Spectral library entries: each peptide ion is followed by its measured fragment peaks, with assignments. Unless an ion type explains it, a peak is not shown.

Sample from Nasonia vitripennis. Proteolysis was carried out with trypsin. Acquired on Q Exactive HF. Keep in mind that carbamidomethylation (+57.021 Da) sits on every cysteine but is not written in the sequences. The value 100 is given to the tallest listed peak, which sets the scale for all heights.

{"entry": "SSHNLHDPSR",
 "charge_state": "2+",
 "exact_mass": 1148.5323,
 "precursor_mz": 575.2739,
 "Mz": [359.204,838.409,110.071,791.336,175.119,488.238,539.257,312.125,566.270],
 "intensity": [100,35,19,18,16,15,14,11,11],
 "ion": ["y3","y7","Imm-H","b7","y1","y8^2+","b5","b3","parent-18^2+"]}
Assignment confidence: 99%

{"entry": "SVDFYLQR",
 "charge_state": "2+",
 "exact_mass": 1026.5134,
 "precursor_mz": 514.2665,
 "Mz": [159.112,86.097,120.081,72.081,841.418,175.119,187.107,579.324,726.388,136.076,302.134,416.258,84.045,303.177,101.071,286.149],
 "intensity": [100,90,67,41,40,23,23,17,16,15,14,8,7,4,4,4],
 "ion": ["a2","Imm-L/I","Imm-F","Imm-V","y6","y1","b2","y4","y5","Imm-Y","b3","y3","Imm-Q-17","y2","Imm-Q","y2-17"]}
Assignment confidence: 99%